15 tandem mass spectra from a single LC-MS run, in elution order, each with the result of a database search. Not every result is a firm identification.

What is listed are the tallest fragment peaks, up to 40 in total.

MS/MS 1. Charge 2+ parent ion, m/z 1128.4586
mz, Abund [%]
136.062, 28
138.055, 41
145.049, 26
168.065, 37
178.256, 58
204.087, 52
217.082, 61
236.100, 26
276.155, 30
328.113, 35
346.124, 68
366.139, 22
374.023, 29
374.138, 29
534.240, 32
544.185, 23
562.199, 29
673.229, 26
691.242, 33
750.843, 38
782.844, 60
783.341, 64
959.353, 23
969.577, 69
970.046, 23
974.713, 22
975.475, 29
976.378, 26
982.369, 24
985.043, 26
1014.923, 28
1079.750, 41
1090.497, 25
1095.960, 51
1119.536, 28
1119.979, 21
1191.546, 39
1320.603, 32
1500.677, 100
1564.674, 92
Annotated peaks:
217.082: b2
276.155: y2
328.113: b3-H2O
346.124: b3
374.138: int EPM[+15.9949]
534.240: y4
544.185: b5-H2O
562.199: b5
673.229: b6-H2O
691.242: b6
750.843: y13-CH4SO²⁺
782.844: y13²⁺
783.341: y13²⁺ iso1
975.475: y8
1090.497: y9
1095.960: p-CH4SO²⁺
1191.546: y10
1320.603: y11
1500.677: y13-CH4SO
1564.674: y13
Hits:
1) SEESEEPM[+15.9949]ETDQNAKEEEK selected as M+1 | fairly confident, 95%
2) SEESEEP[+15.9949]METDQNAKEEEK selected as M+1 | doubtful, 5%
Mods: oxidation on M8
Bond coverage: 10 of 18

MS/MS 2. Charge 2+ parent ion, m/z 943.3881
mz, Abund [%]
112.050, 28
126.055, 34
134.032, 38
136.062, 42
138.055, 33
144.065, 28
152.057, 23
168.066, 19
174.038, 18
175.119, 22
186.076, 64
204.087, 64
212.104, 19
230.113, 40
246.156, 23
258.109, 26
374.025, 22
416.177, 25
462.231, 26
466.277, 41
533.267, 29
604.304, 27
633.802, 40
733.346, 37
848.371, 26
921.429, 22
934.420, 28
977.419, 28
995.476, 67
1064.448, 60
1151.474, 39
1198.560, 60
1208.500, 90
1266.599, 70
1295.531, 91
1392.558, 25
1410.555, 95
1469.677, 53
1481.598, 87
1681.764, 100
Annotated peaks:
175.119: y1
212.104: int TQ-H2O
230.113: int TQ
246.156: y2
258.109: b3-H2O
416.177: int TQAD
462.231: y4
533.267: y5
604.304: y6
733.346: y7
848.371: y8
977.419: y9
1064.448: y10
1151.474: y11
1208.500: y12
1295.531: y13
1392.558: y14-H2O
1410.555: y14
1481.598: y15
Hits:
1) SSTQADSGSSEDEAASEAR selected as M+1 | confident, 99%
Mods: none
Bond coverage: 14 of 18

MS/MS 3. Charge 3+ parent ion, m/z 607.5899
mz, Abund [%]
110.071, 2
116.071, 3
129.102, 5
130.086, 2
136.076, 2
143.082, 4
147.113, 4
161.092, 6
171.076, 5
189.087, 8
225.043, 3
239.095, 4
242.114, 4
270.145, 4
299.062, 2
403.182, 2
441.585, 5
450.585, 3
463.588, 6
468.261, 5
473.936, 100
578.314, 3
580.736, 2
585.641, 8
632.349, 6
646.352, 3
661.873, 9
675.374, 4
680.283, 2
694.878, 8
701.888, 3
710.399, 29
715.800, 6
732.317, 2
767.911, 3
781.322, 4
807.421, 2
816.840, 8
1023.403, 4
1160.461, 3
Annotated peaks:
110.071: imm(H)
129.102: y1-H2O
130.086: y1-NH3
147.113: y1
161.092: a2
171.076: b2-H2O
189.087: b2
242.114: b3-H2O
580.736: y11²⁺
680.283: y13²⁺
715.800: y14²⁺
781.322: y15²⁺
816.840: y16²⁺
1023.403: y10
1160.461: y11
Hits:
1) STAMAAQHGMDDDGTGQK | fairly confident, 90%
Mods: none
Bond coverage: 7 of 17
Specificity: one end was not made by the enzyme

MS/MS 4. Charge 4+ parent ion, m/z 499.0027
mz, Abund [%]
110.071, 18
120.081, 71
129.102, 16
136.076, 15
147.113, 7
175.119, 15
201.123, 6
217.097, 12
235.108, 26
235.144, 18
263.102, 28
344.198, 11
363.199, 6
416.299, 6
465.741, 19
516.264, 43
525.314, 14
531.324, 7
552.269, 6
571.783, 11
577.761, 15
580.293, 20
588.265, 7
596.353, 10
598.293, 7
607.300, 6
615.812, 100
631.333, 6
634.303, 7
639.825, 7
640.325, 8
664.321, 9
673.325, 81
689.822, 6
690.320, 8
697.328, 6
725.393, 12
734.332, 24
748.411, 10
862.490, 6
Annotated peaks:
110.071: imm(H)
129.102: y1-H2O
147.113: y1
363.199: b7²⁺
525.314: b5
577.761: y10²⁺
596.353: b6
634.303: y11²⁺
689.822: y12-H2O²⁺
690.320: y12-H2O²⁺ iso1
725.393: b7
Hits:
1) SRPLAAELSSHSHQENTK selected as M+1 | fairly confident, 90%
Mods: none
Bond coverage: 5 of 17

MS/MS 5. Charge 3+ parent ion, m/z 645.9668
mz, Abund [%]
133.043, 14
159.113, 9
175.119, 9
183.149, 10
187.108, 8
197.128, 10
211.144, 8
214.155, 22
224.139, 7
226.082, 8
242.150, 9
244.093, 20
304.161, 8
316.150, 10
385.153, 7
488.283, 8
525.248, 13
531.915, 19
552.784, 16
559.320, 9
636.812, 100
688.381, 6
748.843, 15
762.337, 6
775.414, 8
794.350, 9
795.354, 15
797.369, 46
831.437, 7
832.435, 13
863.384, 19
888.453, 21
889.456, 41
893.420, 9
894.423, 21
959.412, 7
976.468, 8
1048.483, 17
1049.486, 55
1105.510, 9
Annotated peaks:
133.043: imm(C(cam))
226.082: b2-H2O
244.093: b2
531.915: y15³⁺
748.843: y14²⁺
797.369: y15²⁺
Hits:
1) ENVPPGPEAC[+57.0215]SVHQE[+14.0157]GSK | doubtful, 15%
2) ENVPPGPE[+14.0157]AC[+57.0215]SVHQEGSK | doubtful, 15%

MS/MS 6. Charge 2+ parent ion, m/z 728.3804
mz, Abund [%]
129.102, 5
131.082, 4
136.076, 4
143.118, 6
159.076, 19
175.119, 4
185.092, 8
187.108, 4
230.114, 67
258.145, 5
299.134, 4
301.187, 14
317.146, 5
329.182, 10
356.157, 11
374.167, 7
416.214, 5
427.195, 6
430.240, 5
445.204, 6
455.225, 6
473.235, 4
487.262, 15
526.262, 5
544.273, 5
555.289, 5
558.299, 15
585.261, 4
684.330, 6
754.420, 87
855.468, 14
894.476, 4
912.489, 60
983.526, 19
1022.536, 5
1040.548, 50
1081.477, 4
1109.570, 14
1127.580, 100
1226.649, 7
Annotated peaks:
131.082: a2
159.076: b2
175.119: y1
187.108: int VS
230.114: b3
258.145: int AVS
301.187: a4
329.182: b4
416.214: b5
430.240: y4
455.225: b6-H2O
473.235: b6
487.262: y5
526.262: b7-H2O
544.273: b7
555.289: y13-H2O²⁺
558.299: y6
684.330: b9-H2O
754.420: y8
855.468: y9
894.476: y10-H2O
912.489: y10
983.526: y11
1022.536: y12-H2O
1040.548: y12
1109.570: y13-H2O
1127.580: y13
1226.649: y14
Hits:
1) SAAVSGAGTPVAGPTGR | confident, 99%
Mods: none
Bond coverage: 12 of 16
Specificity: one end was not made by the enzyme

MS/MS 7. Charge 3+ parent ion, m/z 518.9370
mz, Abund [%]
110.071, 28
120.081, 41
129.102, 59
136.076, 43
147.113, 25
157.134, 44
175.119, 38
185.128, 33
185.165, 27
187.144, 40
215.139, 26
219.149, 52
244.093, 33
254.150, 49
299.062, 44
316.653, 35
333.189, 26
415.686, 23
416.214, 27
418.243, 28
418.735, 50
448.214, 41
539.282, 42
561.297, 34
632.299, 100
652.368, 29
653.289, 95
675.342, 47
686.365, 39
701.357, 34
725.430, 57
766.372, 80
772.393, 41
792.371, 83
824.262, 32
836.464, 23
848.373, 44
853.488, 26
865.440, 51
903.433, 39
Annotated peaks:
110.071: imm(H)
129.102: y1-H2O
147.113: y1
539.282: b6
652.368: b7
701.357: y6
772.393: y7
903.433: y8
Hits:
1) PASSPVIMASQTTHK | fairly confident, 90%
Mods: none
Bond coverage: 5 of 14

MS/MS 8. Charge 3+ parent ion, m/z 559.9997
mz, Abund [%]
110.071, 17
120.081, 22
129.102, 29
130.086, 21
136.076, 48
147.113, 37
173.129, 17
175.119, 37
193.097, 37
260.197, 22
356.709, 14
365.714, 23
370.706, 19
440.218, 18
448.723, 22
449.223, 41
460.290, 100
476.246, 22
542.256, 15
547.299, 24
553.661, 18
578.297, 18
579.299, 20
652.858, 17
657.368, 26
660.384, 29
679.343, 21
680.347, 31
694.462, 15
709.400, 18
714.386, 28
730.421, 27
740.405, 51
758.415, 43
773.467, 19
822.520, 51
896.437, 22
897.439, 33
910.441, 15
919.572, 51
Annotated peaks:
110.071: imm(H)
129.102: y1-H2O
130.086: y1-NH3
147.113: y1
260.197: y2
370.706: b7-H2O²⁺
460.290: y9²⁺
547.299: int PGAAHL
553.661: p-H2O³⁺
652.858: b13²⁺
657.368: b6
694.462: y6
709.400: b14²⁺
730.421: a7
740.405: b7-H2O
758.415: b7
822.520: y8
919.572: y9
Hits:
1) KRDSLGTPGAAHLIIK selected as M+1 | fairly confident, 90%
Mods: none
Bond coverage: 7 of 15

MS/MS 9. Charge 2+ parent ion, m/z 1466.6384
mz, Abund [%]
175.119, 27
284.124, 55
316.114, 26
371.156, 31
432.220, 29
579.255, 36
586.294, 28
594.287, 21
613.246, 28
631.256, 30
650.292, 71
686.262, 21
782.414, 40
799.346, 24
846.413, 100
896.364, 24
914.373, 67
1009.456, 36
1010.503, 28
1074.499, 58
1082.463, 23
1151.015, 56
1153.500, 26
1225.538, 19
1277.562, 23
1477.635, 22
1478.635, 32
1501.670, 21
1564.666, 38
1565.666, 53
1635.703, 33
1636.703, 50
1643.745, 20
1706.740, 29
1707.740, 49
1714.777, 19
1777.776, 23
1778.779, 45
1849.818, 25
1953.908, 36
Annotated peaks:
175.119: y1
284.124: int PAD
316.114: int EGE
371.156: int SPAD
432.220: y3
579.255: y4
586.294: y5-CH4SO
613.246: b6-H2O
631.256: b6
650.292: y5
782.414: y7-CH4SO
799.346: b8
846.413: y7
896.364: b9-H2O
914.373: b9
1010.503: y10-CH4SO
1074.499: y10
1082.463: b11
1153.500: b12
1277.562: b14-H2O
1477.635: y14
1478.635: y14 iso1
1564.666: y15
1565.666: y15 iso1
1635.703: y16
1636.703: b18-H2O
1706.740: y17
1707.740: y17 iso1
1777.776: y18
1778.779: y18 iso1
Hits:
1) VEGEESPADPAAAAASSNSDGGNPVAM[+15.9949]QER selected as M+2 | fairly confident, 90%
2) VEGEESPADPAAAAASSN[+0.9840]SDGGNPVAM[+15.9949]QER selected as M+1 | doubtful, 5%
Mods: oxidation on M27
Bond coverage: 15 of 29

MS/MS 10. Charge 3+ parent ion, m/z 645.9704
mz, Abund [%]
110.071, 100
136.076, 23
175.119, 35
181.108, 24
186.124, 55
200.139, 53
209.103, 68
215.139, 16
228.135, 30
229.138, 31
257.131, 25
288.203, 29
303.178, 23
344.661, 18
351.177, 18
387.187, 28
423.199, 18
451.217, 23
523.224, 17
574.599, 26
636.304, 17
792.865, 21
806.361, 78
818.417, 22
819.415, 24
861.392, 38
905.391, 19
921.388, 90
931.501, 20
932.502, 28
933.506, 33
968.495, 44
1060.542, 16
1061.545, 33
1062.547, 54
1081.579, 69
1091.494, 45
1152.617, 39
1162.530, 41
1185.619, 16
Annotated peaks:
110.071: imm(H)
175.119: y1
181.108: int HA-CO
186.124: a2
209.103: int HA
303.178: y2
351.177: b3
387.187: b7²⁺
423.199: int HGDI
451.217: b9²⁺
523.224: b5
574.599: y15³⁺
636.304: b6
792.865: y14²⁺
806.361: y6
861.392: y15²⁺
921.388: y7
1091.494: y9
1162.530: y10
Hits:
1) NVHGDIHAGLN[+0.9840]GWMEQR selected as M+1 | fairly confident, 90%
Mods: deamidation on N11
Bond coverage: 11 of 16

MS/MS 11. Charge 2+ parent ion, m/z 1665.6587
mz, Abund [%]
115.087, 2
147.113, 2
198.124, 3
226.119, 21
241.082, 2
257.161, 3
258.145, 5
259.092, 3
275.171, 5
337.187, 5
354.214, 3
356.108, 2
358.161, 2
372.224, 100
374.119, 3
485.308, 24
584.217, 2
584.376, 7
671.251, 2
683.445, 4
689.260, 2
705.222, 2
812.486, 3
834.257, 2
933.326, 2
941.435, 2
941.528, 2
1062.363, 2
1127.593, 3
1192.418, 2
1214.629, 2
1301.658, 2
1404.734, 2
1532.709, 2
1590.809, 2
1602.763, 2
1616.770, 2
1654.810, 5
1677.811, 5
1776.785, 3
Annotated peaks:
147.113: y1
198.124: int PQ-CO
226.119: int PQ
241.082: int EE-H2O
257.161: y2-H2O
258.145: y2-NH3
259.092: int EE
275.171: y2
354.214: y3-H2O
356.108: int EED-H2O
358.161: b3
372.224: y3
374.119: int EED
485.308: y4
584.217: b5-H2O
584.376: y5
671.251: b6-H2O
683.445: y6
689.260: b6
812.486: y7
933.326: b8
941.528: y8
1127.593: y10
1214.629: y11
1301.658: y12
Hits:
1) EVEEDSEDEEM[+15.9949]SEDEDDSSGEEEVVIPQK selected as M+1 | confident, 98%
Mods: oxidation on M11
Bond coverage: 14 of 28

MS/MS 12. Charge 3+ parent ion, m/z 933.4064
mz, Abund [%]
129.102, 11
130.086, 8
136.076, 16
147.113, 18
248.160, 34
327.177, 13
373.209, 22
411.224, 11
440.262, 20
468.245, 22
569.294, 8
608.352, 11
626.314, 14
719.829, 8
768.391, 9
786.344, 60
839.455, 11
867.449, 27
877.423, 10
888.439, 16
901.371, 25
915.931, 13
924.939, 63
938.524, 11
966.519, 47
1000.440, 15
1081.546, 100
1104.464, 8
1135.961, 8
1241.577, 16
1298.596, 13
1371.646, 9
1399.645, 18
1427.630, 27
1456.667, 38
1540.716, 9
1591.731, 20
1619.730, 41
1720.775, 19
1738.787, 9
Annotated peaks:
129.102: y1-H2O
130.086: y1-NH3
136.076: imm(Y)
147.113: y1
373.209: y3
1104.464: b10-H2O
1135.961: y20²⁺
Hits:
1) ADVQLFM[+15.9949]ADDAYSHHSGVDYADPEK selected as M+1 | tentative, 45%

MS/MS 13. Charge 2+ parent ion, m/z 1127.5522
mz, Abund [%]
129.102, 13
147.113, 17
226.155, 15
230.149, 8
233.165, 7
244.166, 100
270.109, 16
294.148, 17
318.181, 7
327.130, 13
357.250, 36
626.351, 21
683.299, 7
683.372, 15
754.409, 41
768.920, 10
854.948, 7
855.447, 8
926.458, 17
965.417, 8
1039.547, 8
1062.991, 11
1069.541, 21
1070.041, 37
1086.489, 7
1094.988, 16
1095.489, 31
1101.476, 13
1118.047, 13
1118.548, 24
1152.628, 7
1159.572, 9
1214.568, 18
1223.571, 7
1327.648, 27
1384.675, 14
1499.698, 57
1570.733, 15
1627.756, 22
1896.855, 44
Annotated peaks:
129.102: y1-H2O
147.113: y1
226.155: y2-H2O
244.166: y2
270.109: int PGD
327.130: int GPGD
357.250: y3
626.351: y6
683.372: y7
754.409: y8
768.920: y15²⁺
854.948: y17²⁺
855.447: y17²⁺ iso1
926.458: y10
1039.547: y11
1069.541: y22²⁺
1070.041: y22²⁺ iso1
1101.476: b11
1118.047: p-H2O²⁺
1118.548: p-NH3²⁺
1152.628: y12
1214.568: b12
1327.648: b13
1384.675: b14
1499.698: b15
1570.733: b16
1627.756: b17
1896.855: b20
Hits:
1) DSVGGEGDREVLLGDAGPGDLPK selected as M+1 | confident, 99%
Mods: none
Bond coverage: 13 of 22

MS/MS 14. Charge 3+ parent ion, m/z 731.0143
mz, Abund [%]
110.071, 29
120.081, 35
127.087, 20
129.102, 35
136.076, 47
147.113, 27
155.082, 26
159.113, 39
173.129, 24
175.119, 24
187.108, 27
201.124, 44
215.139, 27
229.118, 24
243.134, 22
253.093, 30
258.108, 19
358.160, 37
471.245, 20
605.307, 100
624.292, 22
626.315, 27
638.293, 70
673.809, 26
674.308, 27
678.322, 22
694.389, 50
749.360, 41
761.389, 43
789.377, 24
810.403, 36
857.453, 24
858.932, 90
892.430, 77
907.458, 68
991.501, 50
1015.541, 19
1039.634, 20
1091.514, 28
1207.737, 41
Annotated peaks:
120.081: imm(F)
175.119: y1
810.403: y14²⁺
858.932: y15²⁺
907.458: y16²⁺
Hits:
1) DSSSPPGPGDLTEERTEFLR selected as M+1 | tentative, 60%

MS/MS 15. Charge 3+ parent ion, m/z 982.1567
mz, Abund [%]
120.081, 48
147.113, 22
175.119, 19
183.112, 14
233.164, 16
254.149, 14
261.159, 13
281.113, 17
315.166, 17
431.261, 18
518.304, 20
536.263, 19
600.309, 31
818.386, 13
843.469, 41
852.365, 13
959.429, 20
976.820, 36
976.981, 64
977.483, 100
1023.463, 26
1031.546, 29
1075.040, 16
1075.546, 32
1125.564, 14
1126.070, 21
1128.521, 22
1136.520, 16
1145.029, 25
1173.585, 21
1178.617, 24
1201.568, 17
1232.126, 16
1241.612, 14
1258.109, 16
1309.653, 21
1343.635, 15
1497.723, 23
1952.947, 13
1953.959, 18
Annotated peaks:
120.081: imm(F)
175.119: y1
183.112: b2-H2O
254.149: b3-H2O
518.304: y4
843.469: y7
976.981: y18²⁺
977.483: y18²⁺ iso1
1031.546: y9
1075.040: y20²⁺
1075.546: y20²⁺ iso1
1125.564: y21²⁺
1126.070: y21²⁺ iso1
1178.617: y10
1309.653: y11
1497.723: y13
1952.947: y18
1953.959: y18 iso1
Hits:
1) ISASSTFTPVPSTGLGMMFSTPIDNTKR selected as M+1 | fairly confident, 90%
Mods: none
Bond coverage: 10 of 27

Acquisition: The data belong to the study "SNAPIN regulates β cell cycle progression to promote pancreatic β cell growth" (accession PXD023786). The sample derives from Mus musculus. Recorded for this sample: strain: Min6; material: pancreatic beta cell line cells; treatment: anti-Flag pull-down; extract: Flag immunoprecipitation eluate. Enzyme used for proteolysis: trypsin. Mass spectrometer Orbitrap Fusion Lumos, fragmentation HCD.